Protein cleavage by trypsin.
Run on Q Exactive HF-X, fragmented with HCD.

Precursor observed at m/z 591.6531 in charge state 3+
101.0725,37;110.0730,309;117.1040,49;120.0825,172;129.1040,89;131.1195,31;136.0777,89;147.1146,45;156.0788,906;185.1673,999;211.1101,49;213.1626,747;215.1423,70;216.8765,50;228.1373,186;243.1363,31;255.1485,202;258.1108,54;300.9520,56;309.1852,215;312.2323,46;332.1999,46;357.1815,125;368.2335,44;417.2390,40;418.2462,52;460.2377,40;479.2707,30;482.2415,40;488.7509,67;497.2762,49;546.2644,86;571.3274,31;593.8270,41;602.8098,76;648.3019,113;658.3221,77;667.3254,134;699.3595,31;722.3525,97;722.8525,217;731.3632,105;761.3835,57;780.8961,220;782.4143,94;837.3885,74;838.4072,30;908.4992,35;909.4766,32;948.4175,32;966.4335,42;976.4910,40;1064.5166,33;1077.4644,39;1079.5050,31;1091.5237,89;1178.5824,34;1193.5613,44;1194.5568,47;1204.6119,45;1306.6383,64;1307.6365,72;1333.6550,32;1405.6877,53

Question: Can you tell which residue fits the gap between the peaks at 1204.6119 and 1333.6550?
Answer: With a residue mass of 129.0426, glutamate (E) matches the gap of 129.0431.

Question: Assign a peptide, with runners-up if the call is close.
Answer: VLVQEIDGHDAVEIVH (confidence 0.99)

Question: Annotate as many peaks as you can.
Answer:
156.0788: y_1
255.1485: y_2
368.2335: y_3
497.2762: y_4
782.4143: y_7
460.2377: y_8++
976.4910: y_9
488.7509: y_9++
1091.5237: y_10
546.2644: y_10++
1204.6119: y_11
602.8098: y_11++
1333.6550: y_12
667.3254: y_12++
731.3632: y_13++
780.8961: y_14++
213.1626: b_2
312.2323: b_3
479.2707: y_4-H2O
658.3221: y_12-H2O++
722.3525: y_13-H2O++
722.8525: y_13-NH3++
185.1673: a_2
215.1423: int EI-CO
228.1373: int VQ
243.1363: int EI
258.1108: int QE
357.1815: int VQE
101.0725: Imm-Q
110.0730: Imm-H

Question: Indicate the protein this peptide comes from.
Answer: Bifunctional protein PyrR (pyrR, A0AB35FWY9, Leuconostoc gelidum), residues 160 to 175 (shared; other genes: 1).

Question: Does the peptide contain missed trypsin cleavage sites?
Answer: Count: 0.

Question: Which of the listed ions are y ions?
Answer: y1, y2, y3, y4, y7, y8, y9, y10, y11, y12, y13 and y14.

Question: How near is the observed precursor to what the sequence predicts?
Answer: By calculation the m/z is 591.6441, which means an error of +15.2 ppm.